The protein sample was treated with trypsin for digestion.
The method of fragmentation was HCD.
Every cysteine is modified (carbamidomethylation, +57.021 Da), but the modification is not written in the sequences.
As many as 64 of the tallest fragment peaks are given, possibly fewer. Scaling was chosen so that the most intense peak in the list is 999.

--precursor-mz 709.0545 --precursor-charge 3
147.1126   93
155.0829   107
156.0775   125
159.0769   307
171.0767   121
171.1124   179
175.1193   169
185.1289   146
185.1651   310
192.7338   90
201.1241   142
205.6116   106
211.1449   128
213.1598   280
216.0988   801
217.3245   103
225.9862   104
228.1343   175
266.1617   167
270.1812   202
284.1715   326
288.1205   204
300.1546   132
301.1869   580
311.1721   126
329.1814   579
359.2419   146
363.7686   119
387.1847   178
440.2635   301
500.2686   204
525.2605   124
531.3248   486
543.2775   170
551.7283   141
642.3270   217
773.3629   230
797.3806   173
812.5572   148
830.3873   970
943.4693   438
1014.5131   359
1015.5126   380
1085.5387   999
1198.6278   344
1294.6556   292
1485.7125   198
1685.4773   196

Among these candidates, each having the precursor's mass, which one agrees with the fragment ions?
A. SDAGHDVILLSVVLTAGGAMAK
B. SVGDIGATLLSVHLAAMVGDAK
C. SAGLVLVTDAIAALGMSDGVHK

(C)

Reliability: almost certain, 99%
Assigned peaks: y1+ = 147.11, y2+ = 284.17, y4+ = 440.26, y6+ = 642.33, y7+ = 773.36, y7++ = 387.18, y8+ = 830.39, y9+ = 943.47, y10+ = 1014.51, y11+ = 1085.54, y11++ = 543.28, y12+ = 1198.63, y15+ = 1485.71, b2+ = 159.08, b3+ = 216.10, b4+ = 329.18, y2-H2O+ = 266.16, b4-H2O+ = 311.17, a4+ = 301.19, GL internal = 171.11, AI internal = 185.13, LV-CO internal = 185.17, VT internal = 201.12, LV internal = 213.16, GLV internal = 270.18, TDA internal = 288.12, DAI internal = 300.15, y10+ isotope = 1015.51